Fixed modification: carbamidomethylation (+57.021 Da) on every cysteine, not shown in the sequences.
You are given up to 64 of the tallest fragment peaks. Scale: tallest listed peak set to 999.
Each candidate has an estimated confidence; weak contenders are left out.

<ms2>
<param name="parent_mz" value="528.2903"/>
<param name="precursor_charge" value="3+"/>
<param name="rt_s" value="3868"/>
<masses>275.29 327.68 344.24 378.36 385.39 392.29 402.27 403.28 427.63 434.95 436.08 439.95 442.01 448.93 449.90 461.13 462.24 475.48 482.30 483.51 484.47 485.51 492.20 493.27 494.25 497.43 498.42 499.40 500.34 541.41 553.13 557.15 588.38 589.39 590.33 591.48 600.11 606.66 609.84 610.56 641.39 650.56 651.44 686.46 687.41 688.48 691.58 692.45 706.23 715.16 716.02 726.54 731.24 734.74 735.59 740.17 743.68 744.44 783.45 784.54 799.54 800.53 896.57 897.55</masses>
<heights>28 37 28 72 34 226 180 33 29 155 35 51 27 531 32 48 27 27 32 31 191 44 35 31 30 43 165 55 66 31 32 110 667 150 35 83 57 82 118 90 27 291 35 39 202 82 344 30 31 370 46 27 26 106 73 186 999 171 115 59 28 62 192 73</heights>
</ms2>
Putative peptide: PGETRLELVADNIR (99%)
Calculated monoisotopic mass: 1581.8475 Da | Precursor error: +1.0 ppm | Share of listed intensity explained: 58% | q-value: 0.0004 | From protein: L-lactate dehydrogenase (ldh, P0C0J2) | Location: 85-98 | Species: Mesomycoplasma hyopneumoniae | Measured neutral mass: 1581.849 Da | Stretches of unproven order: T4-R5, L6-E7, A10-D11, N12-R14
Interpreted peaks: y3 at 402.27 | y5 at 588.38 | y6 at 687.41 | y7 at 800.53 | y11^2 at 650.56 | y12^2 at 715.16 | y13^2 at 743.68 | b5 at 541.41 | b7 at 783.45 | b8 at 896.57 | b8^2 at 448.93 | b9^2 at 498.42 | b11^2 at 591.48 | y3 M+1 at 403.28 | y5 M+1 at 589.39 | y6 M+1 at 688.48 | b7 M+1 at 784.54 | b8 M+1 at 897.55

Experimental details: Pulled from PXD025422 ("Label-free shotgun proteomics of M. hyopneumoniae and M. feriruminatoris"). Species in the dataset: Mesomycoplasma hyopneumoniae 232 and Mycoplasma feriruminatoris. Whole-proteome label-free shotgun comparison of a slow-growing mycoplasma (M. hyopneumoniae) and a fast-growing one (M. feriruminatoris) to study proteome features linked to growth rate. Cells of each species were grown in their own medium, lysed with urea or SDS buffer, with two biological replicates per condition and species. Conditions of this sample: strain: 232; material: cells; medium: Hayflick medium without glucose with 0.5% sodium pyruvate; time: 48 h growth. enzyme=trypsin. Measured on LTQ Orbitrap Velos (CID). Expect fragment mass errors of up to 0.5 m/z.